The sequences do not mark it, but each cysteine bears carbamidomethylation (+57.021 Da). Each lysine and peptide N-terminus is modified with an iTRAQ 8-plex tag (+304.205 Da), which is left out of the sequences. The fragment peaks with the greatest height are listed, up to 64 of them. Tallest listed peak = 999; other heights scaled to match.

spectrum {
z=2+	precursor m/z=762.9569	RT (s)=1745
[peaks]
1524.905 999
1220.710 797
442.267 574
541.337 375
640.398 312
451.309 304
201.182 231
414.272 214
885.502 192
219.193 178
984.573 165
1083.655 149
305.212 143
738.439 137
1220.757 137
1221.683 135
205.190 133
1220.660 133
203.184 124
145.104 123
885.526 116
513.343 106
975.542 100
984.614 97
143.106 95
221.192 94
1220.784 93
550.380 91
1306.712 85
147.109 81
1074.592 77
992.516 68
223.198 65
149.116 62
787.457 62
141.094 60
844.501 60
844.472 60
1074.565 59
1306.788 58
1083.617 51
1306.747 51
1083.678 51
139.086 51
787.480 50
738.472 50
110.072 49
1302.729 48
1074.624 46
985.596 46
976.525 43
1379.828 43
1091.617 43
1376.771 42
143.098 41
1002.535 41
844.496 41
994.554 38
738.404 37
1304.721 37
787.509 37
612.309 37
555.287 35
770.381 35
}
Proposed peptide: HVVFGMVK
Reliability: confident, 99%
Mods: only the fixed ones
Chemical formula: C57[13C]14H117N17[15N]2O15S
Monoisotopic mass: 1523.9108 Da
Intensity explained: 49%
Fragment matches: 110.072 imm. H; 305.212 whole tag; 414.272 a1; 442.267 b1; 451.309 y1; 513.343 a2; 541.337 b2; 550.380 y2; 640.398 b3; 738.439 y4; 787.480 b4; 844.496 b5; 885.526 y5; 975.542 b6; 984.573 y6; 1074.592 b7; 1083.655 y7; 1524.905 precursor

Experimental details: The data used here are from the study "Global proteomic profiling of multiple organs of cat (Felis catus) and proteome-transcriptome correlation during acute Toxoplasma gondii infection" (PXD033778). The sample material stems from Felis catus. Recorded for this sample: time: 7 days post-infection. enzyme=trypsin. Measurements were performed with TripleTOF 5600 as the instrument.